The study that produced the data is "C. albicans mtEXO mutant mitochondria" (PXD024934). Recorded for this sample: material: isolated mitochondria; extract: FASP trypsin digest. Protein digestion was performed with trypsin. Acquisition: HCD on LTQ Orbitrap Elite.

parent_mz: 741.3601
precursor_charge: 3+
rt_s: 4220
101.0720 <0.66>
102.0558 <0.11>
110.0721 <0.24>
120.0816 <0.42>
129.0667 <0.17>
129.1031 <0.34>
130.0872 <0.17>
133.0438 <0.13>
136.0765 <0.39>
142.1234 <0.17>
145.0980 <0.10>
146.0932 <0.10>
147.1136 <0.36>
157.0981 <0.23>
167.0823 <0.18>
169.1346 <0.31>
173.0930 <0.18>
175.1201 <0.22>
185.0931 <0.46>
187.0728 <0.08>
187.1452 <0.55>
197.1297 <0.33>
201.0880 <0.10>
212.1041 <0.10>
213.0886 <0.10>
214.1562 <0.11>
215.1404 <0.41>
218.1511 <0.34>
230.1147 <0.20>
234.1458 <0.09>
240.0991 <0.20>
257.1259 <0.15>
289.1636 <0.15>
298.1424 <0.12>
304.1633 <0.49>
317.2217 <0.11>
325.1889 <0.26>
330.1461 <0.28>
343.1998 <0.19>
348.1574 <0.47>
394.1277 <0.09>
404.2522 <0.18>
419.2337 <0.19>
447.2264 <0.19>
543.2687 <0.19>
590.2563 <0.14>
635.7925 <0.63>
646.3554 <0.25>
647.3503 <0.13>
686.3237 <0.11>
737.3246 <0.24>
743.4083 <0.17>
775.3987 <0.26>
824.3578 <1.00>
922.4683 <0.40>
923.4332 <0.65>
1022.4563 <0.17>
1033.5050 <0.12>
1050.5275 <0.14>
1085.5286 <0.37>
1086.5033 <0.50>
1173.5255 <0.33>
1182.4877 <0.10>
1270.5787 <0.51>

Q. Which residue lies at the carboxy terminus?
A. That is lysine (K).

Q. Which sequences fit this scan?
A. LTQIDDETQQQFENQSVAK
Probability: 0.99

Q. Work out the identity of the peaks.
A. 101.0720 immonium Q; 102.0558 immonium E; 120.0816 immonium F; 129.1031 y(1)-H2O; 130.0872 y(1)-NH3; 147.1136 y(1); 187.1452 a(2); 197.1297 b(2)-H2O; 215.1404 b(2); 218.1511 y(2); 317.2217 y(3); 325.1889 b(3)-H2O; 343.1998 b(3); 404.2522 y(4); 646.3554 y(6); 775.3987 y(7); 922.4683 y(8); 1033.5050 y(9)-NH3; 1050.5275 y(9)

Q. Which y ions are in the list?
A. y1, y2, y3, y4, y6, y7, y8 and y9.